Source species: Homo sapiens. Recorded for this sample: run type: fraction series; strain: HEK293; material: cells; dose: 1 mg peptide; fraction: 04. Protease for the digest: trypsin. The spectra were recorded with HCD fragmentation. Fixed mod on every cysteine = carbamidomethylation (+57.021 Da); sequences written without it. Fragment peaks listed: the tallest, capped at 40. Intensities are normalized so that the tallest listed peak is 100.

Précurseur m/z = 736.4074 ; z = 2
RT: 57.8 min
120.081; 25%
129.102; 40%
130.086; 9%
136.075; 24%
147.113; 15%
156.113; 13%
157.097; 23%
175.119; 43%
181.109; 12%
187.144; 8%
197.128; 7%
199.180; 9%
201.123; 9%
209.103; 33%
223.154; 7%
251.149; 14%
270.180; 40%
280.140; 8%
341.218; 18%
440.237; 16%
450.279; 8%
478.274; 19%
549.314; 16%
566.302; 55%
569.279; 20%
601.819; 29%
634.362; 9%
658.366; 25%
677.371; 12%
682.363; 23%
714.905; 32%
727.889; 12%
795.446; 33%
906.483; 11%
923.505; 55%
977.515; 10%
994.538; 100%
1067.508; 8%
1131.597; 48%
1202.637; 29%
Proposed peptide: [+43.0058]-IIAHAQLLEQHR
Match confidence: almost certain
Chemical formula: C64H106N22O18 | Mass error: -3.6 ppm | Cleavages seen: 10 of 11 | Protein match: Multifunctional protein CAD (CAD, P27708) | Position in protein: 843-854 | Precursor neutral mass: 1470.800 Da
Labelled peaks: 129.102 a1, 157.097 b1, 175.119 y1, 181.109 int. AH-CO, 209.103 int. AH, 270.180 b2, 280.140 int. AHA, 341.218 b3, 440.237 y3, 450.279 a4, 478.274 b4, 549.314 b5, 566.302 y9++, 569.279 y4, 601.819 y10++, 658.366 y11++, 677.371 b6, 682.363 y5, 727.889 parent-NH3++, 795.446 y6, 906.483 y7-NH3, 923.505 y7, 977.515 y8-NH3, 994.538 y8, 1131.597 y9, 1202.637 y10